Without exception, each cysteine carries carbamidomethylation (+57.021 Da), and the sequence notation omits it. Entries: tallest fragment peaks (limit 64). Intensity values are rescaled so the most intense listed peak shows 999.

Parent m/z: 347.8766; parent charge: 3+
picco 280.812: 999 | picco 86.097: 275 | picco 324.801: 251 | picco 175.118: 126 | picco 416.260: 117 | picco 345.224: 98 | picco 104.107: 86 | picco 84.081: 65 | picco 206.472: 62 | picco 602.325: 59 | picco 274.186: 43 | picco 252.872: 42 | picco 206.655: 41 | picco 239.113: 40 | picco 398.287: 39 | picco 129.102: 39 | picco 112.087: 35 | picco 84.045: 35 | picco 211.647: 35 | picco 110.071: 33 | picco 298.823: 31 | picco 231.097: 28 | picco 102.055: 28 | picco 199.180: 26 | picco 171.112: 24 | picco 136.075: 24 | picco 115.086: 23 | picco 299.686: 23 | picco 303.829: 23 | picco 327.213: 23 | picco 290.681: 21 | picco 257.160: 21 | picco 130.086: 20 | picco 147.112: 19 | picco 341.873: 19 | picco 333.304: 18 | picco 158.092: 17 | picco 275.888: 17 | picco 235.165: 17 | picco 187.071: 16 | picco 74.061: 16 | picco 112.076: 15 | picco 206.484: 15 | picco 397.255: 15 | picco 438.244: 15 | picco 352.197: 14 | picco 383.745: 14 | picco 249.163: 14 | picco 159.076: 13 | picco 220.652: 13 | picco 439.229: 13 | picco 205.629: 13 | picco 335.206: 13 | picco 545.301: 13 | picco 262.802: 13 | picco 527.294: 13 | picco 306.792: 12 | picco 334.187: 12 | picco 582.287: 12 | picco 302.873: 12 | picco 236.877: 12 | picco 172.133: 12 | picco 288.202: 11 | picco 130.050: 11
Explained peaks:
m/z 84.045: imm E-H2O
m/z 84.081: imm K-NH3
m/z 86.097: imm L/I
m/z 102.055: imm E
m/z 112.087: imm R-NH3
m/z 158.092: y1-NH3
m/z 175.118: y1
m/z 211.647: b3-H2O(2+)
m/z 220.652: b3(2+)
m/z 249.163: b4(2+)
m/z 257.160: y2-NH3
m/z 274.186: y2
m/z 327.213: b2
m/z 341.873: precursor-H2O(3+)
m/z 345.224: y3
m/z 416.260: y4
m/z 527.294: y5-H2O
m/z 545.301: y5
m/z 602.325: y6
Peptide call: [+42.0106]-RKLGEAAVR, likely, 80%

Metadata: In terms of species, the sample is from Mus musculus. Sample details: treatment: anti-MCCA antibody pull-down. The protein sample was treated with trypsin for digestion. Which instrument and fragmentation? Q Exactive and HCD.